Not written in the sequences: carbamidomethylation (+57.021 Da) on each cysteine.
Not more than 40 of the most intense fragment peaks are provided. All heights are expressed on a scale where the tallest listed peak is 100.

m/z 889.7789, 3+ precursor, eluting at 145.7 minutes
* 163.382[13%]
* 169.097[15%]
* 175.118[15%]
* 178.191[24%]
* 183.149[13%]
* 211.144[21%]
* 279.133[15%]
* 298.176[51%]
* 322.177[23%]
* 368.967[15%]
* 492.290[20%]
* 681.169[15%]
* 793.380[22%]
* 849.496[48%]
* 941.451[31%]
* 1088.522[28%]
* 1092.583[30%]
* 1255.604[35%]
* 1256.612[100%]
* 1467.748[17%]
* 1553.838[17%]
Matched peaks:
175.12,y1 +R
492.29,y4 +AFV
849.50,y7 +PFI
1092.58,y9 +DQ
1467.75,y12 +DFL
Candidate peptides:
1. DSEASNVLVGEVDFLDQPFIAFVR [60%]
Observed mass: 2666.315 Da

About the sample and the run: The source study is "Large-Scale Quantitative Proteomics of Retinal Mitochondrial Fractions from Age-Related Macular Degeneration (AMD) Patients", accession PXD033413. This one is from Homo sapiens. Recorded for this sample: material: retinal pigment epithelium, organelle-enriched fraction; clinical group: no AMD (Minnesota Grading System stage 1). Peptides were generated by digestion with trypsin. The instrument used was Orbitrap Fusion Lumos.